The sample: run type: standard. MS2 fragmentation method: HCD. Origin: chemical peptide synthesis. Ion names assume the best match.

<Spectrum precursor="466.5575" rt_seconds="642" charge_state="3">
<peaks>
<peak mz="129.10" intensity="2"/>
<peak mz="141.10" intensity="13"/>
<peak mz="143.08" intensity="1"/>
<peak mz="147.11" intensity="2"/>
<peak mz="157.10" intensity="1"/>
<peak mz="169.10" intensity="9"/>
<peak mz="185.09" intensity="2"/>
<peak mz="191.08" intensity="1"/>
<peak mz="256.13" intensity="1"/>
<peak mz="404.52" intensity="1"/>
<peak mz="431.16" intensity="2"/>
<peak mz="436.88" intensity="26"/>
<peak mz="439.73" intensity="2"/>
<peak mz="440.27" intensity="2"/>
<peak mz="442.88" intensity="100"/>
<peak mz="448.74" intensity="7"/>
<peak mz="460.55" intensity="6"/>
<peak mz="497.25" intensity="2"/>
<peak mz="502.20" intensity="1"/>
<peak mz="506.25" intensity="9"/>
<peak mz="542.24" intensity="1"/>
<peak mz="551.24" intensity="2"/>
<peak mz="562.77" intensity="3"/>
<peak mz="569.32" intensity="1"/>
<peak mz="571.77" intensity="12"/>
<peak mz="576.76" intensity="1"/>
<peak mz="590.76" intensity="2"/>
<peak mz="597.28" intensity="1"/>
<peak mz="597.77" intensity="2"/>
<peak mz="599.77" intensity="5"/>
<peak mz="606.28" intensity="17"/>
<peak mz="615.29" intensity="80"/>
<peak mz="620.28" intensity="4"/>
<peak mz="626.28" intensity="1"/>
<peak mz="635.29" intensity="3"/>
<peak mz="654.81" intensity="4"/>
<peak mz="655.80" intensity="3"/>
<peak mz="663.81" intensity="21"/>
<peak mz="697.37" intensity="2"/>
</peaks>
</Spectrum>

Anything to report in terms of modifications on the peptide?
No modifications to list.

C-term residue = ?
K, lysine.

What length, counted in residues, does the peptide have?
Peptide length = 12 residues.

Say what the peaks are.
{"442.88": "y11(3+)", "615.29": "y10(2+)", "663.81": "y11(2+)", "606.28": "y10-H2O(2+)", "141.10": "a2", "571.77": "y9(2+)", "506.25": "y8(2+)", "169.10": "b2", "448.74": "y7(2+)", "460.55": "prec-H2O(3+)", "654.81": "y11-H2O(2+)", "562.77": "y9-H2O(2+)", "497.25": "y8-H2O(2+)", "697.37": "y5", "147.11": "y1", "440.27": "y3", "185.09": "int(PS)", "431.16": "int(PSMD)", "439.73": "y7-H2O(2+)", "129.10": "y1-H2O", "256.13": "b3", "157.10": "int(PS-CO)", "569.32": "y4", "626.28": "b11(2+)", "502.20": "b5"}

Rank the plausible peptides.
APSMDAQQERHK (confidence 99%)